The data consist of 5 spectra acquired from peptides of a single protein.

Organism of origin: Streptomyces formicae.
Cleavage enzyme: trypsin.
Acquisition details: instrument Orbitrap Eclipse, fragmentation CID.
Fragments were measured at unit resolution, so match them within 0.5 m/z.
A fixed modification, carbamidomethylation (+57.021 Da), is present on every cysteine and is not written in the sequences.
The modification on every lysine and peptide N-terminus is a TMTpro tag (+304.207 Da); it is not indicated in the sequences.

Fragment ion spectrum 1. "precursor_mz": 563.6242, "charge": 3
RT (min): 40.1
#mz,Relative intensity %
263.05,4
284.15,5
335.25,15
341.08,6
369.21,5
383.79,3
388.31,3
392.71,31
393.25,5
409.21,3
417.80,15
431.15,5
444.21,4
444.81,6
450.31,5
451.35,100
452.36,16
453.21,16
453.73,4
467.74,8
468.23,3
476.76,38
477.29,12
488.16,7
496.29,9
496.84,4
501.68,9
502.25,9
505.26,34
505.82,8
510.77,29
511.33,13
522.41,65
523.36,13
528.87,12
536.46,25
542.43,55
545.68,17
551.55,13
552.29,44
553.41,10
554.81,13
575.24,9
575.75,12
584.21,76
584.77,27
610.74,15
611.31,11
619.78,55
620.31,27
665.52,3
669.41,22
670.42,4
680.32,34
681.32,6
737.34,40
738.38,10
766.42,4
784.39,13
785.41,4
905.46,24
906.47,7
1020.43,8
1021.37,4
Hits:
1. SCQGPADM[Oxidation]AK (confident)
What each peak is:
451.35 y1
522.41 y2
669.41 y3
335.25 y3^2
784.39 y4
392.71 y4^2
476.76 y6^2
505.26 y7^2
552.29 b2
680.32 b3
737.34 b4
417.80 b5^2
905.46 b6
453.21 b6^2
1020.43 b7
510.77 b7^2
584.21 b8^2
619.78 b9^2
766.42 y4-H2O
467.74 y6-H2O^2
496.29 y7-H2O^2
444.21 b6-H2O^2
575.24 b8-H2O^2
610.74 b9-H2O^2
452.36 y1+i
523.36 y2+i
553.41 b2+i
670.42 y3+i
681.32 b3+i
738.38 b4+i
785.41 y4+i
906.47 b6+i
1021.37 b7+i

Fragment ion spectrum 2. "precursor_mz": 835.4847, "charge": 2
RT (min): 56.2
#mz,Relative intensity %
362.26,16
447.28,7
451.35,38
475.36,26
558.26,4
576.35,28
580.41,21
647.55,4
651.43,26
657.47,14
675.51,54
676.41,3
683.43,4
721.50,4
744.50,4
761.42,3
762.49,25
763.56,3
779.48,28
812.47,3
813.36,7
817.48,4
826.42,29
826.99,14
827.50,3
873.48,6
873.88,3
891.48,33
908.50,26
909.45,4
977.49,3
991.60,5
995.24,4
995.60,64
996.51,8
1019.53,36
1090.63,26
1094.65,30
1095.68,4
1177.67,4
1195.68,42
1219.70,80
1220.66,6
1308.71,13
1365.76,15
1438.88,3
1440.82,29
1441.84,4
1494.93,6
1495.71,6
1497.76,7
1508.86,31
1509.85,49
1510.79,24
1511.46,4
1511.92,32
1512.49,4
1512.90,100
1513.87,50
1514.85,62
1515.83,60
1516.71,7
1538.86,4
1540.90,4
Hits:
1. GLTVSEQAEK (confident)
What each peak is:
451.35 y1
580.41 y2
651.43 y3
779.48 y4
908.50 y5
995.60 y6
1094.65 y7
1195.68 y8
1308.71 y9
362.26 b1
475.36 b2
576.35 b3
675.51 b4
762.49 b5
891.48 b6
1019.53 b7
1090.63 b8
1219.70 b9
761.42 y4-H2O
977.49 y6-H2O
1177.67 y8-H2O
558.26 b3-H2O
657.47 b4-H2O
744.50 b5-H2O
873.48 b6-H2O
447.28 a2
647.55 a4
991.60 a7
826.42 precursor-H2O^2
676.41 b4+i
763.56 b5+i
909.45 y5+i
996.51 y6+i
1095.68 y7+i
1220.66 b9+i

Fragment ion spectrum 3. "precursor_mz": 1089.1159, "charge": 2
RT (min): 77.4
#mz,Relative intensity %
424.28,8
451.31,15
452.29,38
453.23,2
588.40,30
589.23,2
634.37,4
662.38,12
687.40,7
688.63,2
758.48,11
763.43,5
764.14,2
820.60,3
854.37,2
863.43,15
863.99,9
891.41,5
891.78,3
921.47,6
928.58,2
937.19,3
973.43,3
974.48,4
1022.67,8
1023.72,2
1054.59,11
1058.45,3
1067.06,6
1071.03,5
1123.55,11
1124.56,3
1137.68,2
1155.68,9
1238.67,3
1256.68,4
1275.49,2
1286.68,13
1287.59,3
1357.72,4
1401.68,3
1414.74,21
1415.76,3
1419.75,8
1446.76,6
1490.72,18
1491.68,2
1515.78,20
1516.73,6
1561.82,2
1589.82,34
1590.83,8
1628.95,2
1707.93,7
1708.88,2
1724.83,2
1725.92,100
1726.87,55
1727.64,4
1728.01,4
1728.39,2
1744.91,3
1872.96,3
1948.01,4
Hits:
1. FPLTGAYTTYAVHK (confident)
What each peak is:
451.31 y1
588.40 y2
687.40 y3
758.48 y4
921.47 y5
1022.67 y6
1123.55 y7
1286.68 y8
1357.72 y9
1414.74 y10
1515.78 y11
1628.95 y12
1725.92 y13
452.29 b1
662.38 b3
763.43 b4
820.60 b5
891.41 b6
1054.59 b7
1155.68 b8
1256.68 b9
1419.75 b10
1490.72 b11
1589.82 b12
1707.93 y13-H2O
1137.68 b8-H2O
1238.67 b9-H2O
1401.68 b10-H2O
424.28 a1
634.37 a3
1561.82 a12
863.43 y13^2 or a6
453.23 b1+i
589.23 y2+i
1023.72 y6+i
1124.56 y7+i
1287.59 y8+i
1415.76 y10+i
1491.68 b11+i
1516.73 y11+i
1590.83 b12+i

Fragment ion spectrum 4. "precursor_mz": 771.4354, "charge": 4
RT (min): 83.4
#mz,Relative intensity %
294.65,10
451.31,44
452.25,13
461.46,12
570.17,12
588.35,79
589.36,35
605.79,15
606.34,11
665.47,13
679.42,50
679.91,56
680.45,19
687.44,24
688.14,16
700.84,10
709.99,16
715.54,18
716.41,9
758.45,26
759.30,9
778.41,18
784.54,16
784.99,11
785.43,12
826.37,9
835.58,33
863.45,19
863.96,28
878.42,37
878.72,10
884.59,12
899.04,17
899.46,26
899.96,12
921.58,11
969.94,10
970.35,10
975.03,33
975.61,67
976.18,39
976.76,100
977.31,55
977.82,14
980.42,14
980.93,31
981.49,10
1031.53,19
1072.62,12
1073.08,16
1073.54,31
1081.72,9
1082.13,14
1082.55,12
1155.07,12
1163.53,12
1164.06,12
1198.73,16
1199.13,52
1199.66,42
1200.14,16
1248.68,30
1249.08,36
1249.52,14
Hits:
1. LNMDKFPLTGAYTTYAVHK (confident)
What each peak is:
451.31 y1
588.35 y2
294.65 y2^2
687.44 y3
921.58 y5
461.46 y5^2
778.41 b4
605.79 b5^2
784.54 b8^2
899.46 b11^2
980.93 b12^2
1031.53 b13^2
1081.72 b14^2
1163.53 b15^2
1199.13 b16^2
1248.68 b17^2
878.42 b18^3
1072.62 b14-H2O^2
679.42 y9^2 or b6^2
758.45 y4 or y11^2
863.45 y13^2 or b10^2
452.25 y1+i
589.36 y2+i

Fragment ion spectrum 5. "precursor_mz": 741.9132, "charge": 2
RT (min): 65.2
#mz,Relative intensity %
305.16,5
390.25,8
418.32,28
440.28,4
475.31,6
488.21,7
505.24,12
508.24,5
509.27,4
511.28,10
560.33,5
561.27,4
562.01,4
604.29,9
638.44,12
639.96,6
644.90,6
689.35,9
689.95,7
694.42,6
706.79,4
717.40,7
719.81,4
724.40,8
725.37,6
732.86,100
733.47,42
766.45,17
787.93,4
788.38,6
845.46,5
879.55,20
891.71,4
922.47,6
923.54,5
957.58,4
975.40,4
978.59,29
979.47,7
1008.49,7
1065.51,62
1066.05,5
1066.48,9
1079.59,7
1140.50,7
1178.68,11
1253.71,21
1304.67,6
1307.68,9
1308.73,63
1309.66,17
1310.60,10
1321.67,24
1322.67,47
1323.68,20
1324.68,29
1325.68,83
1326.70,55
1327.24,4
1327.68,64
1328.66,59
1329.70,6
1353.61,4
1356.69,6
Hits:
1. LGYQIVTNDR (confident)
What each peak is:
505.24 y4
604.29 y5
717.40 y6
845.46 y7
1008.49 y8
1065.51 y9
418.32 b1
475.31 b2
638.44 b3
766.45 b4
879.55 b5
978.59 b6
1079.59 b7
1308.73 b9
488.21 y4-NH3
390.25 a1
732.86 precursor-H2O^2
979.47 b6+i
1309.66 b9+i

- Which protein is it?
  Alkaline phosphatase (KY5_4199c, A0A291QCJ4).

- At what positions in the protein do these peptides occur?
  LNMDKFPLTGAYTTYAVHK (81-99), FPLTGAYTTYAVHK (86-99), SCQGPADMAK (175-184), GLTVSEQAEK (229-238), LGYQIVTNDR (239-248).

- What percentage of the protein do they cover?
  Coverage by residue: 49 of 461 (11%).